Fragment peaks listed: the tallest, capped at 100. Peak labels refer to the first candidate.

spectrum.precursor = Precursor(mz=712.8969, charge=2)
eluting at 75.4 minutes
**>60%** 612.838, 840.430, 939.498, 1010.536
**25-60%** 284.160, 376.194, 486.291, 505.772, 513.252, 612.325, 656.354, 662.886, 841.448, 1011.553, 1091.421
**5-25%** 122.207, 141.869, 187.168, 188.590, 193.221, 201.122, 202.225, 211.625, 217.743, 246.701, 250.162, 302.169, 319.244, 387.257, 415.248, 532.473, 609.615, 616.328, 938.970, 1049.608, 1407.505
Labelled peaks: y4 (376.194) | y5 +H (513.252) | y6 +V (612.325) | y7 +K[Succinyl] (840.430) | y8 +V (939.498) | y9 +A (1010.536) | y9++ (505.772) | y11++ +TL (612.838) | y12++ +S (656.354) | b2 +IS (201.122) | b3 +T (302.169) | b5 +LA (486.291) | b3-H2O (284.160)
Likeliest peptide: ISTLAVK[Succinyl]VHGGSR
Confidence in the match: 99%
Mods: succinylation on K7
Molecular formula: C61H105N19O20
Theoretical neutral mass: 1423.7783 Da
Precursor mass error: +0.6 ppm
From protein: Cytochrome b-c1 complex subunit 2, mitochondrial (QCR2, P07257)
Residues: 28-40
Species: Saccharomyces cerevisiae
Neutral mass: 1423.779 Da
Order not fixed by the main ion series: G10-R13

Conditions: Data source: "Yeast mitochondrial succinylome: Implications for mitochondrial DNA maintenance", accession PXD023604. Species sampled: Saccharomyces cerevisiae. Recorded for this sample: material: mitochondria (mitoplasts); genotype: wild type; extract: anti-succinyllysine enrichment. Proteins were digested with trypsin. MS/MS on LTQ Orbitrap Elite, fragmentation by HCD.